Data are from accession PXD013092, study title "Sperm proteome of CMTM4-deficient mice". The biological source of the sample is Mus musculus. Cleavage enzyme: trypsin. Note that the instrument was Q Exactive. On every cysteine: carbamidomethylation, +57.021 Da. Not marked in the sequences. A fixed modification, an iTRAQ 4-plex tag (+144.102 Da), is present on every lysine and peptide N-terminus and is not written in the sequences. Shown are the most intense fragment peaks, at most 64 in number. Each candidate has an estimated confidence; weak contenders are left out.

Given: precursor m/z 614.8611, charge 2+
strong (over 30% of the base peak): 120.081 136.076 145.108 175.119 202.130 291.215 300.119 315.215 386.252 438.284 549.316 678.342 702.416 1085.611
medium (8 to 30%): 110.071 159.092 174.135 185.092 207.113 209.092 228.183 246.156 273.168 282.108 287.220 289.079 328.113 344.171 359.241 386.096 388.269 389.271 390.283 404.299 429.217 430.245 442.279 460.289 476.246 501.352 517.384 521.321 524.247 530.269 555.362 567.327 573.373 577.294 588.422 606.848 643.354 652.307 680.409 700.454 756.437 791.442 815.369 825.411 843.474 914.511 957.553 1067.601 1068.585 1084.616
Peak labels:
y(1): 291.215
y(2): 438.284
y(3): 567.327
y(4): 680.409
y(5): 843.474
y(6): 914.511
b(1): 202.130
b(2): 315.215
b(3): 386.252
b(4): 549.316
b(6): 791.442
a(1): 174.135
a(2): 287.220
a(4): 521.321
imm(F): 120.081
imm(Y): 136.076
whole tag: 145.108
Best match: GIAYIEFK (secure)
Mods: only the fixed ones; Calculated mass: 1227.7107 Da; Error: -2.5 ppm; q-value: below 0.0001; Species: Mus musculus; Precursor neutral mass: 1227.708 Da; Order not shown by the fragments: none